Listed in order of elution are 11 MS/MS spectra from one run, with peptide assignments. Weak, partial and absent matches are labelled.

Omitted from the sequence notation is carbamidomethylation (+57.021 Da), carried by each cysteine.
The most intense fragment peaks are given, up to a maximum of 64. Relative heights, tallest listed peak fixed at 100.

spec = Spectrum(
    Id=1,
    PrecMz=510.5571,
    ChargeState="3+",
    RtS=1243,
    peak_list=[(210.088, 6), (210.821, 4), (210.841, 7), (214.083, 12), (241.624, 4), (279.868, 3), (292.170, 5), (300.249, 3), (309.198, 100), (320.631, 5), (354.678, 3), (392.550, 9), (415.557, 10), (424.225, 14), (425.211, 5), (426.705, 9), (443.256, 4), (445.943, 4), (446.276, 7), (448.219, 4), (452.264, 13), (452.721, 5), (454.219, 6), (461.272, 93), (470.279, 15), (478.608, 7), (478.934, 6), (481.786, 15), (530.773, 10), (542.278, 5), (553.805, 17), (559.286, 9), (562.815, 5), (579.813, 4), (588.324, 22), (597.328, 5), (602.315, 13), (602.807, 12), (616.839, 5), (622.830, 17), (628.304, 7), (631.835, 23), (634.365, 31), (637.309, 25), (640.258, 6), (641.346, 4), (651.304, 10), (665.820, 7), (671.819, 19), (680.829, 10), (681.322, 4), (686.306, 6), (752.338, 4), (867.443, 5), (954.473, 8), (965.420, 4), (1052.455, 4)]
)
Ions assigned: 292.170 y2-NH3; 309.198 y2; 424.225 y3; 481.786 y8-H3PO4^2; 530.773 y8^2; 553.805 y10-H3PO4^2; 559.286 y9^2; 602.807 y10^2; 634.365 y5; 637.309 y11-H3PO4^2; 680.829 y12-H3PO4^2; 686.306 y11^2
Interpretation: ASS(ph)SGPR(+6)S(ph)PLDQR(+6) [90%]; else AS(ph)SSGPR(+6)S(ph)PLDQR(+6) [10%]
The site of the modification is ambiguous.
Chemical formula: C42[13C]12H94N20O27P2
Source protein: Chromodomain-helicase-DNA-binding protein 1 (CHD1, O14646)

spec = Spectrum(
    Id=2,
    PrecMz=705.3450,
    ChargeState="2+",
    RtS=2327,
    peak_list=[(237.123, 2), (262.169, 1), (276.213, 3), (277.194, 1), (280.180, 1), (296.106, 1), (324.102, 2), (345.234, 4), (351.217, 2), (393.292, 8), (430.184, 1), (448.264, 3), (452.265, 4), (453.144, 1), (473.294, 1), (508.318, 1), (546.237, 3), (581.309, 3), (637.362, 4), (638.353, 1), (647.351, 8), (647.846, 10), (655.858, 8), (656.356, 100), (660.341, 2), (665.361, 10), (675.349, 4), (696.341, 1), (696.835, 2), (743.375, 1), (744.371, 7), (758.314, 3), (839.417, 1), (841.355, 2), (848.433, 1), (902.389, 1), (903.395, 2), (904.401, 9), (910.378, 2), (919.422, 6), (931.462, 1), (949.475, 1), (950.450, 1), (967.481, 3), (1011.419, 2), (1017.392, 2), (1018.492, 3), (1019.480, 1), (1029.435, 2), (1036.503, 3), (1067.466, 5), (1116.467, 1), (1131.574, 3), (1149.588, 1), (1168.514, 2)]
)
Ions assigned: 276.213 b2; 277.194 y2-NH3; 345.234 b3-H3PO4; 393.292 y3; 473.294 b4-H3PO4; 508.318 y4; 637.362 y5; 656.356 precursor-H3PO4^2; 675.349 b6-H3PO4; 696.341 precursor-H2O^2; 696.835 precursor-NH3^2; 839.417 y7; 919.422 b8-H3PO4; 949.475 y8-H2O; 950.450 y8-NH3; 967.481 y8; 1017.392 b8; 1018.492 b9-H3PO4; 1036.503 y9-H3PO4; 1116.467 b9; 1131.574 b10-H3PO4; 1149.588 y10-H3PO4
Interpretation: R(+6)LS(ph)QSDEDVIR(+6) [99%]
Chemical formula: C41[13C]12H93N18O24P
Source protein: WD repeat-containing protein 26 (WDR26, Q9H7D7)

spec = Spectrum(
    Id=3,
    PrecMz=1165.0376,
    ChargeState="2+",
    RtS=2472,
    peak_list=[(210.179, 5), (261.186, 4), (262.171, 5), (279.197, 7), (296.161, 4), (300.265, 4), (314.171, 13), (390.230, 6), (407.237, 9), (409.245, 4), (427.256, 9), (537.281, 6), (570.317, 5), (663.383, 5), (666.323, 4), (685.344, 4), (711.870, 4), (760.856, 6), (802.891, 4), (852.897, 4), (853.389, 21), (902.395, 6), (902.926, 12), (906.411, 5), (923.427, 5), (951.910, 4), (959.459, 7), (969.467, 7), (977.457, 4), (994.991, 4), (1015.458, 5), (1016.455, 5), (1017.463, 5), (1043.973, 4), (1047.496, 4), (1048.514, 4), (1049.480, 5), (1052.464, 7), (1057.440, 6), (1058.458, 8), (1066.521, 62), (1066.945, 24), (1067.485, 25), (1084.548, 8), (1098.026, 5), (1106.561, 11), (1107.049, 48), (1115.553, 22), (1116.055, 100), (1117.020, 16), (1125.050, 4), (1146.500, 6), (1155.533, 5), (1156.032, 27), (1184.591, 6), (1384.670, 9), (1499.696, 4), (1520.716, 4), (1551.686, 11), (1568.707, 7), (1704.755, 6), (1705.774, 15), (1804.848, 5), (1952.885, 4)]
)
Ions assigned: 261.186 y2-H2O; 262.171 y2-NH3; 279.197 y2; 296.161 b3-H2O; 314.171 b3; 390.230 y3-H2O; 409.245 b4-H2O; 427.256 b4; 537.281 y4; 663.383 b6; 666.323 y5; 853.389 y14-H3PO4^2; 902.926 y15-H3PO4^2; 923.427 y7; 951.910 y15^2; 959.459 y16-H3PO4^2; 994.991 y17-H3PO4^2; 1016.455 b9; 1017.463 b9 M+1; 1043.973 y17^2; 1052.464 y8; 1116.055 precursor-H3PO4^2; 1156.032 precursor-H2O^2; 1184.591 y9; 1384.670 y11; 1499.696 y12; 1568.707 y13-H3PO4; 1705.774 y14-H3PO4; 1804.848 y15-H3PO4; 1952.885 b17-H3PO4
Interpretation: EIAIVHS(ph)DAEK(+4)EQEEEEQK(+4) [99%]
Chemical formula: C93H142[2H]8N25O42P
Source protein: Pinin (PNN, Q9H307)

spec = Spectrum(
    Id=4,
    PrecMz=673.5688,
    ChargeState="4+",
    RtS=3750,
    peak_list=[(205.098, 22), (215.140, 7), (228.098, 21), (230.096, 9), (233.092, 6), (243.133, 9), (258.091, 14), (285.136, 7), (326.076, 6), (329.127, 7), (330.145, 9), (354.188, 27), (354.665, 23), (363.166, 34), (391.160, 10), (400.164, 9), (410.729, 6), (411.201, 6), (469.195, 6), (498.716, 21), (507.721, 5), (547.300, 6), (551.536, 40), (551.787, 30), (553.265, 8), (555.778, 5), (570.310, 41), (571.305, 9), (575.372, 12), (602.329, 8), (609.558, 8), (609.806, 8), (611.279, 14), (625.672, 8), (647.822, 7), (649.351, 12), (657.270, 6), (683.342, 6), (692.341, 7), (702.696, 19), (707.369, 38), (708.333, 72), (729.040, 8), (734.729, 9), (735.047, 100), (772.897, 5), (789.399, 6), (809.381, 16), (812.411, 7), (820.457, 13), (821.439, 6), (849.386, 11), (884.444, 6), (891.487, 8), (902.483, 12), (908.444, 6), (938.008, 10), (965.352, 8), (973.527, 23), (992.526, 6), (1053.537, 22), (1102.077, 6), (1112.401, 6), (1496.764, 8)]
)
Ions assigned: 205.098 internal-GF; 228.098 b3-H3PO4; 230.096 internal-PC-CO; 258.091 internal-PC; 326.076 b3; 329.127 internal-PCA; 354.188 y6^2; 391.160 b4-H3PO4; 400.164 internal-PCAA; 410.729 y7^2; 547.300 y10^2; 553.265 internal-PGAPET; 570.310 y5; 625.672 y18^3; 649.351 y19^3; 702.696 y20^3; 707.369 y6; 735.047 y21^3; 772.897 y15^2; 789.399 y22^3; 820.457 y7; 891.487 y8; 902.483 y17^2; 938.008 y18^2; 973.527 y19^2; 992.526 y9; 1053.537 y20^2; 1102.077 y21^2
Interpretation: SAS(ph)YPCAAPR(+6)PGAPETTALHGGFQR(+6) [55%]; else S(ph)ASYPCAAPR(+6)PGAPETTALHGGFQR(+6) [40%]
The site of the modification is ambiguous.
Source protein: Autophagy-related protein 9A (ATG9A, Q7Z3C6)

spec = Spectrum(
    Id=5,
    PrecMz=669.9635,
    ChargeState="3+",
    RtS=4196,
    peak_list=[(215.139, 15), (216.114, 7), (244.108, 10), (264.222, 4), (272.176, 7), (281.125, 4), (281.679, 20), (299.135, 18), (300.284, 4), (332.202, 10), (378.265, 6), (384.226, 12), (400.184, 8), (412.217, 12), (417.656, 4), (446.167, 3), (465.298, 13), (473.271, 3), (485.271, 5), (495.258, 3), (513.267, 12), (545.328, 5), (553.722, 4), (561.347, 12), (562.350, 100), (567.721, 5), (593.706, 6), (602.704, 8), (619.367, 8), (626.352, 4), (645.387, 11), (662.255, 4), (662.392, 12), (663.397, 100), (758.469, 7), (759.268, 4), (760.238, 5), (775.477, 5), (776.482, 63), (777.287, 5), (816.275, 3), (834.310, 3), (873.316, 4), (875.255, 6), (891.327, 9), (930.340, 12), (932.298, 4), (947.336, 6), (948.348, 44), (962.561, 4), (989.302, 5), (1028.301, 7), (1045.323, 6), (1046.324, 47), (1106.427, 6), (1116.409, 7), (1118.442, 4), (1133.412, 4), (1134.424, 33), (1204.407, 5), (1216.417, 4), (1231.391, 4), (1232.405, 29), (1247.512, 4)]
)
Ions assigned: 215.139 internal-IT; 216.114 internal-GW-CO; 244.108 internal-GW; 264.222 y2; 281.125 internal-PSN-H2O; 281.679 y5^2; 299.135 internal-PSN; 332.202 y6^2; 378.265 y3; 400.184 internal-TPSN; 412.217 internal-PSNI; 417.656 b8-H3PO4^2; 446.167 b9-H3PO4^2; 465.298 y4; 473.271 y8-NH3^2; 545.328 y5-NH3; 562.350 y5; 567.721 b11-H3PO4^2; 645.387 y6-H2O; 662.255 b6-H3PO4; 663.397 y6; 758.469 y7-H2O; 760.238 b6; 776.482 y7; 777.287 b7-H3PO4; 834.310 b8-H3PO4; 875.255 b7; 891.327 b9-H3PO4; 948.348 b10-H3PO4; 962.561 y8; 989.302 b9; 1046.324 b10; 1134.424 b11-H3PO4; 1204.407 a11; 1232.405 b11; 1247.512 b12-H3PO4
Interpretation: K(+4)DDS(ph)DDDGGGWITPSNIK(+4) [99%]
Chemical formula: C80H115[2H]8N22O36P
Source protein: RNA-binding protein NOB1 (NOB1, Q9ULX3)

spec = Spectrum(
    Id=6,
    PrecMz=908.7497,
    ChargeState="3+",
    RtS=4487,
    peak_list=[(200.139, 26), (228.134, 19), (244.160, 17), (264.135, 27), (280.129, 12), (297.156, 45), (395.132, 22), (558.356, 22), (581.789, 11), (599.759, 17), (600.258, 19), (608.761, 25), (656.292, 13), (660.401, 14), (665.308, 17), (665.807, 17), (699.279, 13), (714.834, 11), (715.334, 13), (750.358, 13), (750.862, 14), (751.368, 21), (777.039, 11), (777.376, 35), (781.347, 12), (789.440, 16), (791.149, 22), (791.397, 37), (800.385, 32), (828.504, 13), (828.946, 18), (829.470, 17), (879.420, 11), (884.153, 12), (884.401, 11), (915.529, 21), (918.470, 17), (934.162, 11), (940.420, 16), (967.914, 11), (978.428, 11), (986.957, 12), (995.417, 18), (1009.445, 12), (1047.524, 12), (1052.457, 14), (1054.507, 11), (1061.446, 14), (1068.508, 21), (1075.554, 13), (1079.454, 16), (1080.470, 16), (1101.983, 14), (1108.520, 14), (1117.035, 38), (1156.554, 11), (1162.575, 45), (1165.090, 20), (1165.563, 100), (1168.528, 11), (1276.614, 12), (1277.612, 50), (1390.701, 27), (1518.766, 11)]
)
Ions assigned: 200.139 a2; 228.134 b2; 297.156 b3-H3PO4; 395.132 b3; 581.789 y10^2; 699.279 internal-PPNCTE; 751.368 y13-NH3^2; 777.376 y20^3; 828.504 y7; 915.529 y8; 995.417 b9-H3PO4; 1068.508 y18^2; 1075.554 y9; 1108.520 b10-H3PO4; 1117.035 y19^2; 1156.554 y20-H2O^2; 1162.575 y10; 1165.563 y20^2; 1277.612 y11; 1390.701 y12; 1518.766 y13
Interpretation: NLS(ph)PPNCTELQIDSCSSSEEIK(+4)K(+4) [99%]
Chemical formula: C107H171[2H]8N30O46PS2
Source protein: Breast cancer type 1 susceptibility protein (BRCA1, P38398)

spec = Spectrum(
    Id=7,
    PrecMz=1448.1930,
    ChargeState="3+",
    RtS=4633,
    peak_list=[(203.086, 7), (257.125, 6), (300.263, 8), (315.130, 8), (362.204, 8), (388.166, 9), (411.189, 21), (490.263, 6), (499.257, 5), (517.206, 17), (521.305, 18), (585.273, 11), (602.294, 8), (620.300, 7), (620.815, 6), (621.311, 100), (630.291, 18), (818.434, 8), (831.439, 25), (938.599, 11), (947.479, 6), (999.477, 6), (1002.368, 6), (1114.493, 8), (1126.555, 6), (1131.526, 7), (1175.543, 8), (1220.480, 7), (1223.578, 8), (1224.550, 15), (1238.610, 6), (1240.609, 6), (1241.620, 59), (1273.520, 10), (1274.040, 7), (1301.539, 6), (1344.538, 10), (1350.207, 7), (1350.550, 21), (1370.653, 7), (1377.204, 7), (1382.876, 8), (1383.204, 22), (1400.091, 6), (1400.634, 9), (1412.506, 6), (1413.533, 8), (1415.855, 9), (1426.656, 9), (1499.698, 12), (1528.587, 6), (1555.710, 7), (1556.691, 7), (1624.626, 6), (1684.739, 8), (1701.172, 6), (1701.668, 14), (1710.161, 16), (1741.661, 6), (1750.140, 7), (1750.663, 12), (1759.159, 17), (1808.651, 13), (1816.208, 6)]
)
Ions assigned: 203.086 b2; 362.204 y3; 388.166 b4; 490.263 y4; 517.206 b5; 602.294 a6; 630.291 b6; 818.434 y7; 947.479 y8; 1114.493 y9; 1131.526 y10-H3PO4; 1344.538 y11; 1413.533 y12-H3PO4; 1426.656 b13; 1528.587 y13-H3PO4; 1555.710 b14; 1684.739 b15
Interpretation: MAGQEIPEEGREVEEFS(ph)EDDDEDDS(ph)DDS(ph)EAEKQSQK [75%]; else none of these [25%]

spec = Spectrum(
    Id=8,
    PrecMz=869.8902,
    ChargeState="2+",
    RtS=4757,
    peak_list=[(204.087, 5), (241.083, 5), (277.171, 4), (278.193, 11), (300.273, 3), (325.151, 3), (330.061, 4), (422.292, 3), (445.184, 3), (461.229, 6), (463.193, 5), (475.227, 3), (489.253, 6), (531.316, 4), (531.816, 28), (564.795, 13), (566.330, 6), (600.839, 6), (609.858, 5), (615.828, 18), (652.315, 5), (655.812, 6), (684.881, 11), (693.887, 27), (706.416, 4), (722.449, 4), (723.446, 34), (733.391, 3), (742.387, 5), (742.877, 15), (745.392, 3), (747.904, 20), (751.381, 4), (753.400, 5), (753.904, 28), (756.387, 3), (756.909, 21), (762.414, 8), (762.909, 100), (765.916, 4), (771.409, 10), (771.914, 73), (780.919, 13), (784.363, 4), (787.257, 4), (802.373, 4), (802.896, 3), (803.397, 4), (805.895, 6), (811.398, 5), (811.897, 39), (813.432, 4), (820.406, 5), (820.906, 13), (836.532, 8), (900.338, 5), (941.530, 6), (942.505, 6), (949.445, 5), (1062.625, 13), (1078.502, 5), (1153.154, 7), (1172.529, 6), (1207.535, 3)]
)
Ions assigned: 278.193 y2; 325.151 b4-H3PO4; 531.816 y8^2; 566.330 y9-H3PO4^2; 693.887 y12-H3PO4^2; 706.416 y5-NH3; 723.446 y5; 742.877 y12^2; 820.906 precursor-H3PO4^2; 836.532 y6; 1062.625 y8
Interpretation: SS(ph)PASS(ph)PELPWR(+6)PR(+6) [85%]; else S(ph)SPASS(ph)PELPWR(+6)PR(+6) [10%]
The site of the modification is ambiguous.
Chemical formula: C57[13C]12H109N21O27P2
Source protein: Protein FAM53C (FAM53C, Q9NYF3)

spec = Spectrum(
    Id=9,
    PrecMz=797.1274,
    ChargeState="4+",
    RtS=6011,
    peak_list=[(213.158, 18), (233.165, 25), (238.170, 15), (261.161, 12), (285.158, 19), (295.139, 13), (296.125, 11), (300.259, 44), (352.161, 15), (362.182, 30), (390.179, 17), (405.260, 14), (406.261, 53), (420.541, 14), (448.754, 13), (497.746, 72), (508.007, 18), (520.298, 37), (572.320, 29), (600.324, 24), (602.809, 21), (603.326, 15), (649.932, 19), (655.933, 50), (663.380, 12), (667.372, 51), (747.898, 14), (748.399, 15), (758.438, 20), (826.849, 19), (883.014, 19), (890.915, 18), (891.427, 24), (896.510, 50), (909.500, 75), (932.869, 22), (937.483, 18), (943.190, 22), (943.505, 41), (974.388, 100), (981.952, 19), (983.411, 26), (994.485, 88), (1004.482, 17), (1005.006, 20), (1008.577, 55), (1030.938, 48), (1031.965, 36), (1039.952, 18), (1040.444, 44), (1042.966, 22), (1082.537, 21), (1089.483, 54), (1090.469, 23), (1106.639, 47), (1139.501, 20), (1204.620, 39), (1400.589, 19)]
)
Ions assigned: 238.170 y2; 352.161 b3; 406.261 y4; 520.298 y5; 655.933 b18^3; 667.372 y6; 826.849 b15^2; 909.500 y8; 932.869 b17^2; 974.388 b18-H2O^2; 983.411 b18^2; 1008.577 y9; 1030.938 b19-H2O^2; 1039.952 b19^2; 1089.483 b20^2; 1400.589 b13-H3PO4
Interpretation: DVHGEQETEGR(+6)SS(ph)PGPDTLVVLEFNPASK(+4) [55%]; else DVHGEQET(ph)EGR(+6)SSPGPDTLVVLEFNPASK(+4) [20%]; else DVHGEQETEGR(+6)S(ph)SPGPDTLVVLEFNPASK(+4) [15%]
The site of the modification is ambiguous.
Source protein: Katanin-interacting protein (KATNIP, O60303)

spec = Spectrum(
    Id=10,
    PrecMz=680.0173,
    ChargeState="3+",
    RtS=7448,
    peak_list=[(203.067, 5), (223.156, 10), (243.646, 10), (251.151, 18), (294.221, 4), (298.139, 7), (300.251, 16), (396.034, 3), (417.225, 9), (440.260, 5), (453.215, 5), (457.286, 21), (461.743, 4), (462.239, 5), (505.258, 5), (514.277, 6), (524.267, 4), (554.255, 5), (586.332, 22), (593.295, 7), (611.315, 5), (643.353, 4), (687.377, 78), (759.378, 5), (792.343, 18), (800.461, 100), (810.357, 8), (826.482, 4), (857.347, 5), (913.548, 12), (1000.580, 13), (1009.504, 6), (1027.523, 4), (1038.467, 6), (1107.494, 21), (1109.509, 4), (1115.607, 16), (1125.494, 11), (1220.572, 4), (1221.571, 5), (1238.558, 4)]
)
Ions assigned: 203.067 internal-DS; 223.156 a2; 251.151 b2; 294.221 y2; 417.225 b4-H3PO4; 440.260 y3-NH3; 453.215 b8-H2O^2; 457.286 y3; 514.277 b5-H3PO4; 554.255 b10-H2O^2; 586.332 y4; 687.377 y5; 792.343 b7-H2O; 800.461 y6; 810.357 b7; 913.548 y7; 1000.580 y8; 1027.523 b10-H3PO4; 1038.467 b9; 1107.494 b10-H2O; 1115.607 y9; 1125.494 b10; 1220.572 b11-H2O; 1221.571 b11-H2O M+1
Interpretation: HLPS(ph)PPTLDSIITEYLR(+6) [98%]
Chemical formula: C83[13C]6H143N22O30P
Source protein: DDB1- and CUL4-associated factor 1 (DCAF1, Q9Y4B6)

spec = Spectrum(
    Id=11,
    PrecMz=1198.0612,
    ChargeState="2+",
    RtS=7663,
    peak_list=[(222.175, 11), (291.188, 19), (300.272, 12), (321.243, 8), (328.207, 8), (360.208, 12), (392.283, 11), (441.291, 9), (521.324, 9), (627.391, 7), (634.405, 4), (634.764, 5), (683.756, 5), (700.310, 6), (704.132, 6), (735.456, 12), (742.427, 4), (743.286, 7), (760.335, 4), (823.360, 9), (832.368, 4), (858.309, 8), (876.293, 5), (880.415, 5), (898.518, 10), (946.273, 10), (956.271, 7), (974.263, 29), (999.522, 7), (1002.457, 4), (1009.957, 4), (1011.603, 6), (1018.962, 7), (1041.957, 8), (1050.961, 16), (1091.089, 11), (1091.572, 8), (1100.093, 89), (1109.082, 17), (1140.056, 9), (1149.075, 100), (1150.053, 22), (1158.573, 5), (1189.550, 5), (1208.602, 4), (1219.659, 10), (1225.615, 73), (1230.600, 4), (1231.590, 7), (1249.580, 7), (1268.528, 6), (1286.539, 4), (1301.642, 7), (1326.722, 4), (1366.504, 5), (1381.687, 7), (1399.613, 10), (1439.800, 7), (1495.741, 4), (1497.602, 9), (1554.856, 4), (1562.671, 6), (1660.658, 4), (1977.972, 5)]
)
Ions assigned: 222.175 y2; 291.188 b2; 321.243 y3; 360.208 b3-H3PO4; 392.283 y4; 521.324 y5; 634.405 y6; 683.756 b11-H2O^2; 700.310 b12-H3PO4^2; 735.456 y7; 743.286 b6-H3PO4; 832.368 b14-H3PO4^2; 858.309 b7-H3PO4; 898.518 y8; 1011.603 y9; 1149.075 precursor-H3PO4^2; 1189.550 precursor-NH3^2; 1286.539 b11-H3PO4; 1366.504 b11-H2O; 1399.613 b12-H3PO4; 1497.602 b12; 1554.856 y14; 1562.671 b13-H3PO4; 1660.658 b13
Interpretation: R(+6)QS(ph)SES(ph)DIESVIYTIEAVAK(+4) [50%]; else R(+6)QS(ph)S(ph)ESDIESVIYTIEAVAK(+4) [30%]; else R(+6)QSS(ph)ES(ph)DIESVIYTIEAVAK(+4) [15%]
The site of the modification is ambiguous.
Source protein: HMG box transcription factor BBX (BBX, Q8WY36)

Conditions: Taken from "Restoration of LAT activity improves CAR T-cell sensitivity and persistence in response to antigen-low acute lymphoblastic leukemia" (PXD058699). Sample source (organism): Homo sapiens. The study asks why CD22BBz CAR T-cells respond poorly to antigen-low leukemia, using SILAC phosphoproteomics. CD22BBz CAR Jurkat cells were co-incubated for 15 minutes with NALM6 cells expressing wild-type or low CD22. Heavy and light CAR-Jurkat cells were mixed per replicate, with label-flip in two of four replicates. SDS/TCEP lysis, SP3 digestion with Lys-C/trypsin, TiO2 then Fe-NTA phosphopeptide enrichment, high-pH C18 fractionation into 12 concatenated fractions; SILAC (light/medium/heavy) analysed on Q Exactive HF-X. Digestion: trypsin. Spectra were recorded on Q Exactive HF-X using HCD fragmentation.